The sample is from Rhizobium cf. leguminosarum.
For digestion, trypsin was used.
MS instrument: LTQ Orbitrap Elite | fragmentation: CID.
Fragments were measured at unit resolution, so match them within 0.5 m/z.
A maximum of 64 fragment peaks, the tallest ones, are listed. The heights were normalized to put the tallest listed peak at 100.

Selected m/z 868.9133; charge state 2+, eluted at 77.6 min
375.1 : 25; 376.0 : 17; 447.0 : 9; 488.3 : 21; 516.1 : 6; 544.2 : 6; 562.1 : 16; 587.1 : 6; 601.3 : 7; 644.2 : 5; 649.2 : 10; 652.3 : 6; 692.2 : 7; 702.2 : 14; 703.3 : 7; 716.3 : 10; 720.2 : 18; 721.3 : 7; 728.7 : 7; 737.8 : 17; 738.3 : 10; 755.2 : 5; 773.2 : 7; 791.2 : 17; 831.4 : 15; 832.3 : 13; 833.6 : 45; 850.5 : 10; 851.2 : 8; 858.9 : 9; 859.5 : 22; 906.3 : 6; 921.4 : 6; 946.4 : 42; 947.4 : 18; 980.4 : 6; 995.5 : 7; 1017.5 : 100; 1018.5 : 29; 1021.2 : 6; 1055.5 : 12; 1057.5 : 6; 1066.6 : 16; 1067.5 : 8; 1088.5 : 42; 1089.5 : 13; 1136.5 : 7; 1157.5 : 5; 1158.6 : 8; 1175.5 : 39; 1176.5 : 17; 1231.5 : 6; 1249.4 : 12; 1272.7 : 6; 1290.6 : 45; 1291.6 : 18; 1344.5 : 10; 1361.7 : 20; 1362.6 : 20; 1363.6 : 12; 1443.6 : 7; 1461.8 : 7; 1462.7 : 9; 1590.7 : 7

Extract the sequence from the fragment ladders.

The precursor at m/z 868.9133, charge 2+, has a neutral mass of 1735.812 Da.

From a start of water plus a proton (19.018), the y ions read from the C-terminal end:
y? 375.1: +356.1 = a stretch of undetermined residues
y? 488.3: +113.2 = L/I
y? 601.3: +113.0 = L/I
y? 716.3: +115.0 = D
y? 831.4: +115.1 = D
y? 946.4: +115.0 = D
y? 1017.5: +71.1 = A
y? 1088.5: +71.0 = A
y? 1175.5: +87.0 = S
y? 1290.6: +115.1 = D
y? 1361.7: +71.1 = A
Remainder from the last y ion to MH+: 375.1 = a stretch of undetermined residues

The b ions, taken from the N-terminus, build up from a proton (1.007):
b? 447.0: +446.0 = a stretch of undetermined residues
b? 562.1: +115.1 = D
b? 649.2: +87.1 = S
b? 720.2: +71.0 = A
b? 791.2: +71.0 = A
b? 906.3: +115.1 = D
b? 1021.2: +114.9 = D
b? 1136.5: +115.3 = D
b? 1249.4: +112.9 = L/I
b? 1362.6: +113.2 = L/I
b? 1590.7: +228.1 = maybe D + L/I, or E + V, or M + P, or N + N; order not shown
Remainder from the last b ion to MH+ minus water: 128.1 = K/Q

Sequence with mass gaps: <375.1>ADSAADDDLL<228.1>(K/Q). Mass does not tell L from I, so L stands for either.

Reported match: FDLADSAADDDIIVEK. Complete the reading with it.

The gap of 375.1 is FDL, calculated 375.179.
The gap of 228.1 is VE, calculated 228.111.
Peptide mass: 1735.815 Da (calculated).

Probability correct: 0.99
Peaks accounted for: 375.1 y3 | 447.0 b4 | 488.3 y4 | 544.2 b5-H2O | 562.1 b5 | 601.3 y5 | 649.2 b6 | 692.2 a7 | 702.2 b7-H2O | 703.3 b7-H2O 13C | 716.3 y6 | 720.2 b7 | 721.3 b7 13C | 737.8 y14(2+) | 773.2 b8-H2O | 791.2 b8 | 831.4 y7 | 906.3 b9 | 946.4 y8 | 947.4 y8 13C | 1017.5 y9 | 1018.5 y9 13C | 1021.2 b10 | 1088.5 y10 | 1089.5 y10 13C | 1136.5 b11 | 1157.5 y11-H2O | 1158.6 y11-NH3 | 1175.5 y11 | 1176.5 y11 13C | 1231.5 b12-H2O | 1249.4 b12 | 1290.6 y12 | 1291.6 y12 13C | 1344.5 b13-H2O or y13-NH3 | 1361.7 y13 | 1362.6 b13 | 1363.6 b13 13C | 1443.6 b14-H2O | 1590.7 b15